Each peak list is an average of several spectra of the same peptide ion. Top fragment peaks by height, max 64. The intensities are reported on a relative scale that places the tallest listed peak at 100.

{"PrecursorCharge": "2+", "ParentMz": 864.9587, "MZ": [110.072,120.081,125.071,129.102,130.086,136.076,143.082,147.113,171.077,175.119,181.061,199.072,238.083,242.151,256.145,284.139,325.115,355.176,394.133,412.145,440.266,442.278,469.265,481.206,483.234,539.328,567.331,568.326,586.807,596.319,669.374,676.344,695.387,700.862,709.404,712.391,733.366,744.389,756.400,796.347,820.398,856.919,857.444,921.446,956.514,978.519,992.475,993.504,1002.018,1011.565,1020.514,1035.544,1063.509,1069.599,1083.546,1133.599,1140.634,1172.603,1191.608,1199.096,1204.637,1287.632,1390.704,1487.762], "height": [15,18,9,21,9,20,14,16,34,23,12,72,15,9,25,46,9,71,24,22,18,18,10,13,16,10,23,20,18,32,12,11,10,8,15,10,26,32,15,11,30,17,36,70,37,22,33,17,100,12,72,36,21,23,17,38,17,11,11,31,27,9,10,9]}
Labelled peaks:
* 175.119 = y1
* 442.278 = y4
* 676.344 = y6
* 733.366 = y7
* 820.398 = y8
* 921.446 = y9
* 1020.514 = y10
* 1133.599 = y11
* 1204.637 = y12
* 1390.704 = y13
* 1487.762 = y14
* 744.389 = y14++
* 242.151 = b3
* 596.319 = b6
* 709.404 = b7
* 1287.632 = b13
* 669.374 = y7-CH4SO
* 756.400 = y8-CH4SO
* 857.444 = y9-CH4SO
* 956.514 = y10-CH4SO
* 1069.599 = y11-CH4SO
* 1140.634 = y12-CH4SO
* 712.391 = y14-CH4SO++
* 568.326 = a6
* 355.176 = internal PWA
* 567.331 = internal PWAIV
Match: AGIPWAIVTSGSM(+15.99)PVAR
Estimated confidence: confident, 99%
Runners-up: none in contention
Modified residues: oxidation on M13
Intensity explained: 46%
Order not shown by the fragments: A1-I3, S12-M13, P14-A16

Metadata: The biological material was derived from Escherichia coli. The peptide ions were fragmented by HCD.